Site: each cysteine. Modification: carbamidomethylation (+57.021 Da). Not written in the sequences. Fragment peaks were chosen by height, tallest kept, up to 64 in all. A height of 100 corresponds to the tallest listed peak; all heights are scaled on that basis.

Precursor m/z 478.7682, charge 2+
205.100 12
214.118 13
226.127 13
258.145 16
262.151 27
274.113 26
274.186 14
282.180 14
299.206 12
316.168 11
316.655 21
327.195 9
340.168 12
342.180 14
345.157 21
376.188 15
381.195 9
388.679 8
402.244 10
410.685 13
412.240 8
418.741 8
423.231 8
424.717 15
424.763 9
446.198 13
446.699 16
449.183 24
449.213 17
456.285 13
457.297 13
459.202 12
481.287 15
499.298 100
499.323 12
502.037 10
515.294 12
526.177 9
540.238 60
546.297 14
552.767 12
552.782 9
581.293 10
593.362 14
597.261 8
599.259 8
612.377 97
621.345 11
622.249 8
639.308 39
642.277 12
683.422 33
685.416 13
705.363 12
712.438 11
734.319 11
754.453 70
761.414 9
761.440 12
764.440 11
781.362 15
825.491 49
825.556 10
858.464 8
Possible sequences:
1. MAAALPQVR - near certain, 99%
PTMs: none
Calculated monoisotopic mass: 955.5273 Da
Share of listed intensity explained: 37%
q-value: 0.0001
Protein: Acetyltransferase, GNAT family (CCNA_00859, A0A0H3C7Z7)
Location: 178-186
Neutral mass: 955.522 Da
Annotated peaks:
214.118	int(AAA)
274.186	y2
282.180	int(ALP)
345.157	b4
402.244	y3
481.287	y4-H2O
499.298	y4
612.377	y5
683.422	y6
754.453	y7
825.491	y8

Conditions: The analysed material came from Caulobacter vibrioides NA1000. Conditions of this sample: strain: NA1000; medium: PYE. The enzyme used for digestion was trypsin. Data were collected on timsTOF Pro.